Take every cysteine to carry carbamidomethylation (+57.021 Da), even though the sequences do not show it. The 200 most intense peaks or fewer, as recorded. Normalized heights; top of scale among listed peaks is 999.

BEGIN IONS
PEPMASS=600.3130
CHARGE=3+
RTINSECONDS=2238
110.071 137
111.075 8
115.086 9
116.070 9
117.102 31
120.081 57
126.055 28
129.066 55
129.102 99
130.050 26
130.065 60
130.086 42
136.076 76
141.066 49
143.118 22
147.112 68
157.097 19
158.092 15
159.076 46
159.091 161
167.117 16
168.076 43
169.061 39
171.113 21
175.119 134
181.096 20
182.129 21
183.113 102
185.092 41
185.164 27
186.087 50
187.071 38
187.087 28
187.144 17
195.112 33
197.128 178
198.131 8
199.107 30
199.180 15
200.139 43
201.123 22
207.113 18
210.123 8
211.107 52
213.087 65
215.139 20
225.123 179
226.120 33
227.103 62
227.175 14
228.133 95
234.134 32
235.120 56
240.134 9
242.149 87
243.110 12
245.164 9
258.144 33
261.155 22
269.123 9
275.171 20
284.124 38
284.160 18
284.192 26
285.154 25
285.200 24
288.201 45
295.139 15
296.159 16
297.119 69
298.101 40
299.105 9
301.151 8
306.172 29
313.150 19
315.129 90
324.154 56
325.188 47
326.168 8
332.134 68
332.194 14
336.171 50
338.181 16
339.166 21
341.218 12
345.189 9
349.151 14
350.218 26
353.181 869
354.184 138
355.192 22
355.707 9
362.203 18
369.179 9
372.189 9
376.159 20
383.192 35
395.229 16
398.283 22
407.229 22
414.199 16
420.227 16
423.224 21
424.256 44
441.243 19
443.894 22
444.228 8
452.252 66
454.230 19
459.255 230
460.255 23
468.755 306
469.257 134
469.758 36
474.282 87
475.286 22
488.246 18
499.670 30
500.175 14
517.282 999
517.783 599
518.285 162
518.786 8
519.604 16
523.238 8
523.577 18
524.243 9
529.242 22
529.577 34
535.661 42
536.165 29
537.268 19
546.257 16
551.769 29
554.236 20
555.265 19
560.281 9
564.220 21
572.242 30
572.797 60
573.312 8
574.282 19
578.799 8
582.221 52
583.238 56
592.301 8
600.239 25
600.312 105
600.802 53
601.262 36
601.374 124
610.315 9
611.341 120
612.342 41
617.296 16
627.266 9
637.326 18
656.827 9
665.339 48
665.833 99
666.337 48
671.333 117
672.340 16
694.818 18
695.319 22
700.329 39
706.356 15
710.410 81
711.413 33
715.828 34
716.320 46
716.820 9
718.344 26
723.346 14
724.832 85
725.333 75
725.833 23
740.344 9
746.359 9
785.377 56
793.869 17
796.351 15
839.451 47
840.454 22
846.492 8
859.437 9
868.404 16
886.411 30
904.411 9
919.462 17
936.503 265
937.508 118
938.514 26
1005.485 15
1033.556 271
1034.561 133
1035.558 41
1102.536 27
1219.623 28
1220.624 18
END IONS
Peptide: (-17.03)-QLQVQGEPPEVHWLR [firm, 99%]
Modifications: cyclisation to pyroglutamate on the N-terminus; Error: +0.5 ppm; Neutral mass: 1797.917 Da
Identified fragments: 175.12: y1+, 288.20: y2+, 474.28: y3+, 611.34: y4+, 306.17: y4++, 710.41: y5+, 355.71: y5++, 839.45: y6+, 420.23: y6++, 936.50: y7+, 468.76: y7++, 1033.56: y8+, 517.28: y8++, 1219.62: y10+, 610.32: y10++, 225.12: b2+, 353.18: b3+, 452.25: b4+, 637.33: b6+, 158.09: y1-NH3+, 572.80: y9-H2O++, 665.34: y11-H2O++, 665.83: y11-NH3++, 207.11: b2-H2O+, 197.13: a2+, 325.19: a3+, 424.26: a4+, 600.31: precursor+++, 159.08: internal GE-CO, 167.12: internal PP-CO, 169.06: internal GE-H2O, 186.09: internal QG, 187.07: internal GE, 195.11: internal PP, 199.11: internal EP-CO, 200.14: internal QV-CO, 227.10: internal EP, 228.13: internal QV, 242.15: internal LQ, 284.12: internal GEP, 285.15: internal VQG, 297.12: internal QGE-H2O, 315.13: internal QGE, 324.15: internal EPP, 326.17: internal PEV, 341.22: internal LQV, 414.20: internal VQGE, 423.22: internal PPEV, 560.28: internal PPEVH, 746.36: internal PPEVHW, 110.07: H immonium, 159.09: W immonium, 111.08: H immonium isotope, 198.13: a2+ isotope, 354.18: b3+ isotope, 469.26: y7++ isotope, 469.76: y7++ 2nd isotope, 475.29: y3+ isotope, 517.78: y8++ isotope, 518.29: y8++ 2nd isotope, 518.79: y8++ 3rd isotope, 612.34: y4+ isotope, 666.34: y11-NH3++ isotope, 711.41: y5+ isotope, 840.45: y6+ isotope, 937.51: y7+ isotope, 938.51: y7+ 2nd isotope, 1034.56: y8+ isotope, 1035.56: y8+ 2nd isotope, 1220.62: y10+ isotope
Probable second peptide in the scan: YPDAVATWLNPDPSQK (3+, m/z 601.30): 147.11: y1+, 275.17: y2+, 362.20: y3+, 459.26: y4+, 546.26: b5+, 574.28: y5+, 617.30: b6+, 671.33: y6+, 718.34: b7+, 785.38: y7+

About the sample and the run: Sampled organism(s): Homo sapiens. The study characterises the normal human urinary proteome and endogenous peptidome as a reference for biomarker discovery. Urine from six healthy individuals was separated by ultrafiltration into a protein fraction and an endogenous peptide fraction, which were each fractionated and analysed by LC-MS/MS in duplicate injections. Experimental condition: material: urine; clinical group: healthy; extract: protein fraction (ultrafiltration retentate, digested); fraction: fraction 3-5; method: LC-MS/MS, Q Exactive. The fragmentation method was HCD.